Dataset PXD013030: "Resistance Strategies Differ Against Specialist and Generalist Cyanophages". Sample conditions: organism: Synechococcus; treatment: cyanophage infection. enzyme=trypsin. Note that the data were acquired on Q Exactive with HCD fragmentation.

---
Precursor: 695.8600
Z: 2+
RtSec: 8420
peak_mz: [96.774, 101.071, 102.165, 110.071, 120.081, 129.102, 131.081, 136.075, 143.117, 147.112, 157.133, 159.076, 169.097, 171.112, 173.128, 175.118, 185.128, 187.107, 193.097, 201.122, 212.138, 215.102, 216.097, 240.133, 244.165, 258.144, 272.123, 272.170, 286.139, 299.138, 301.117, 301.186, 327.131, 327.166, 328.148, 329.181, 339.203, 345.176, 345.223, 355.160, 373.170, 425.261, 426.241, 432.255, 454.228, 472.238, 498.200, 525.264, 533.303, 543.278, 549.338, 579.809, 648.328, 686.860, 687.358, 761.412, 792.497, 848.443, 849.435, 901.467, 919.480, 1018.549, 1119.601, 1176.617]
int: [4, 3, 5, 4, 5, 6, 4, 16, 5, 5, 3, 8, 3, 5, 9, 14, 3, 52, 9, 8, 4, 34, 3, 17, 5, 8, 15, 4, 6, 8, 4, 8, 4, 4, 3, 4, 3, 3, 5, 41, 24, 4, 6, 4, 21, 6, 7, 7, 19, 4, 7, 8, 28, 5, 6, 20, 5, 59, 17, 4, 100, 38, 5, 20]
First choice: DVGTVASIDTSGIR, near certain, 99%
PTMs: none | Calculated mass: 1389.7100 Da | Mass error: -3.3 ppm | Backbone bonds with an ion: 11 of 13 | Neutral mass: 1389.705 Da | Termini: one end was not made by the enzyme | Residues whose order the peaks leave open: D1-V2, G12-I13
Labelled peaks: y1 (175.118), y3 (345.223), y4 (432.255), y5 (533.303), y6 (648.328), y7 (761.412), y8 (848.443), y9 (919.480), y10 (1018.549), y11 (1119.601), y12 (1176.617), b2 (215.102), b3 (272.123), b4 (373.170), b5 (472.238), b6 (543.278), y9-H2O (901.467), y12-H2O 2+ (579.809), b4-H2O (355.160), b5-H2O (454.228), b6-H2O (525.264), a2 (187.107), a4 (345.176), precursor-H2O 2+ (686.860), int(GT-CO) (131.081), int(VA-CO) (143.117), int(GT) (159.076), int(VA) (171.112), int(TV-CO) (173.128), int(TV) (201.122), int(VGT-H2O) (240.133), int(VGT) (258.144), int(GTVA) (329.181), precursor-H2O 2+ M+1 (687.358)